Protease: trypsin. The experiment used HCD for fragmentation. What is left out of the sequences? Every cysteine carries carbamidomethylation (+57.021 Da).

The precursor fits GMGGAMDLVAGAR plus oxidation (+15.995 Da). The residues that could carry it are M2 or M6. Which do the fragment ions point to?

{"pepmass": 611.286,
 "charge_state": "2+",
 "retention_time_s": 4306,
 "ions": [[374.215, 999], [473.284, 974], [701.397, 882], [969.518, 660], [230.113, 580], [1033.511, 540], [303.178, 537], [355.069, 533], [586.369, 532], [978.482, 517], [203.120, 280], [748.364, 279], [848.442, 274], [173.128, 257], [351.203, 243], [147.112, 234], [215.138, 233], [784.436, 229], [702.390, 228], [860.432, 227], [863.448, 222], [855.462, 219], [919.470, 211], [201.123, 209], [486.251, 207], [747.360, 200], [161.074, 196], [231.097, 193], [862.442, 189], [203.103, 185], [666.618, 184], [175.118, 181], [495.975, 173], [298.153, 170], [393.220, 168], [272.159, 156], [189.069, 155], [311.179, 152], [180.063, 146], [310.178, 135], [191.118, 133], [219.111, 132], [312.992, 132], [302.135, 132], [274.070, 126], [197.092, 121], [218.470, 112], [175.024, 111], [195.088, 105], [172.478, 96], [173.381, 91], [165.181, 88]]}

The modification lies on M6, hence GMGGAM[+15.9949]DLVAGAR. Checked against b2 at 189.069, y9 at 919.470 and y11 at 1033.511: M6 fits, no fit for M2.

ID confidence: fairly confident
Ion assignments: y1 (175.118) | y3 (303.178) | y4 (374.215) | y5 (473.284) | y6 (586.369) | y7 (701.397) | y7²⁺ (351.203) | y9 (919.470) | y11 (1033.511) | b2 (189.069) | y8-CH4SO (784.436) | y11-CH4SO (969.518) | a2 (161.074)